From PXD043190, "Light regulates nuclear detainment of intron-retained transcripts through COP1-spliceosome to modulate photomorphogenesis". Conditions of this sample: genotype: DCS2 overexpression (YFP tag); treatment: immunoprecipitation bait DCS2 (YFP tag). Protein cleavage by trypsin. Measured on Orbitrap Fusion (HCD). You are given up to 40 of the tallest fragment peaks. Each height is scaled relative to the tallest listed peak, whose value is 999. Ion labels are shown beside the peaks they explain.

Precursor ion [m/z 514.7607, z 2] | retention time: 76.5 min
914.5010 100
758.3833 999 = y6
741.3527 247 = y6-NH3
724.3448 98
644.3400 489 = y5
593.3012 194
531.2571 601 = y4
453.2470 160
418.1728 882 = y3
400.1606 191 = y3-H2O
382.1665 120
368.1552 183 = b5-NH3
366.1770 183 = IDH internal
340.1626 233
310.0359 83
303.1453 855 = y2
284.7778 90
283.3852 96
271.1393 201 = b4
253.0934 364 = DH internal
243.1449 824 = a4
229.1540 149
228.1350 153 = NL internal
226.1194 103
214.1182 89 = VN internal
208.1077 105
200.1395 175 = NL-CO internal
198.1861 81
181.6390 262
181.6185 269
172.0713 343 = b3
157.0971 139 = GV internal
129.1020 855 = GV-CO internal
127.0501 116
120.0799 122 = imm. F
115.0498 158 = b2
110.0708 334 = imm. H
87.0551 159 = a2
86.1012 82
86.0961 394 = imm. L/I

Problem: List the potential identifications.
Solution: GGGVNLIDHF
How sure: 0.99

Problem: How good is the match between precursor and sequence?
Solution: Error -1.8 ppm vs. calculated m/z 514.7616.

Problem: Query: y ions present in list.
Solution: y2, y3, y4, y5 and y6.

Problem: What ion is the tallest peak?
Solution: The peak at m/z 758.3833 is the ion y6, which here means the last 6 residues (NLIDHF), charge 1+.